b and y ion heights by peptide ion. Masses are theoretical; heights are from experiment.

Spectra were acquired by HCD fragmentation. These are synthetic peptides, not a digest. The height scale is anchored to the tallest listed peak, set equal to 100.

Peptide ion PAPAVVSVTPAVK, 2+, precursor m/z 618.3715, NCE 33
147.11 30 y1
169.10 100 b2
246.18 4 y2
266.15 5 b3
337.19 21 b4
414.27 48 y4
436.26 14 b5
515.32 15 y5
534.33 29 y11++
535.32 7 b6
614.39 11 y6
701.42 65 y7
800.49 84 y8
822.47 7 b9
899.56 48 y9
970.59 30 y10
1067.65 37 y11

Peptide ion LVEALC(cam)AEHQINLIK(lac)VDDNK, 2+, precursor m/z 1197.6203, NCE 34
147.11 20 y1
213.16 46 b2
261.16 100 y2
342.20 40 b3
376.18 52 y3
413.24 48 b4
491.21 87 y4
526.32 14 b5
590.28 67 y5
790.39 80 y6
903.48 22 y7
1016.56 11 y8
1130.61 28 y9
1243.69 19 y10
1371.75 11 y11
1508.81 17 y12
1708.89 11 y14

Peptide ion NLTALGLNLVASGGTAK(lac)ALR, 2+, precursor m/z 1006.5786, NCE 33
175.12 24 y1
228.13 43 b2
288.20 6 y2
329.18 14 b3
359.24 11 y3
400.22 13 b4
513.30 7 b5
559.36 8 y4
570.32 12 b6
630.39 8 y5
683.41 9 b7
731.44 3 y6
788.46 8 y7
797.45 3 b8
845.48 32 y8
910.54 7 b9
932.52 49 y9
1003.55 100 y10
1102.62 80 y11
1215.71 34 y12
1329.75 60 y13
1442.83 21 y14
1499.85 73 y15
1612.94 18 y16
1683.98 7 y17
1785.02 4 y18

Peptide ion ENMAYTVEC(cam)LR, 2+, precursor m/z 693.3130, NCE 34
175.12 40 y1
244.09 61 b2
288.20 3 y2
375.13 19 b3
446.17 4 b4
448.23 14 y3
577.28 26 y4
676.34 36 y5
777.39 89 y6
940.46 100 y7
1011.49 61 y8
1142.53 25 y9

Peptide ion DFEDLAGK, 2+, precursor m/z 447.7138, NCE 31
147.11 35 y1
204.13 47 y2
263.10 29 b2
275.17 33 y3
316.67 1 y6++
388.26 24 y4
390.20 2 y7++
392.15 4 b3
503.28 41 y5
507.17 2 b4
620.26 1 b5
632.33 100 y6
691.29 1 b6
779.39 7 y7

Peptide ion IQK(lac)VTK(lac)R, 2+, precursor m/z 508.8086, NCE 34
175.12 21 y1
242.15 15 b2
288.18 1 y4++
375.24 6 y2
388.24 3 y5++
442.27 11 b3
452.27 4 y6++
476.28 35 y3
575.35 53 y4
775.47 100 y5
903.53 16 y6

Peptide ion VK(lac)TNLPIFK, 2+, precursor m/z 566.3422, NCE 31
147.11 43 y1
258.14 7 b4++
294.18 37 y2
300.19 49 b2
314.69 1 b5++
363.21 5 b6++
366.23 1 y6++
401.24 13 b3
407.27 5 y3
504.32 69 y4
515.28 7 b4
516.81 19 y8++
617.40 15 y5
628.37 10 b5
731.45 20 y6
832.49 100 y7
838.50 1 b7
1032.61 10 y8

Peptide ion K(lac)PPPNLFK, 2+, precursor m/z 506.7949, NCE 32
147.11 31 y1
261.16 8 y4++
294.18 12 y2
298.18 19 b2
309.68 2 y5++
358.21 25 y6++
395.23 8 b3
406.74 52 y7++
407.27 1 y3
492.28 2 b4
606.32 4 b5
618.36 8 y5
715.41 100 y6
719.41 8 b6
812.47 29 y7

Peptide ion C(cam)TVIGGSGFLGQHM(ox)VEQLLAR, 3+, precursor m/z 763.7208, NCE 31
175.12 100 y1
246.16 48 y2
359.24 16 y3
472.32 47 y4
474.24 7 b4
531.26 20 b5
588.28 11 b6
600.38 16 y5
649.34 39 y11++
675.31 19 b7
729.43 31 y6
807.92 18 y14++
851.44 22 y15++
879.40 15 b9
879.95 4 y16++
908.46 83 y17++
965.00 87 y18++
975.53 3 y8
1014.54 25 y19++
1065.06 3 y20++
1112.59 25 y9
1297.67 24 y11
1410.75 7 y12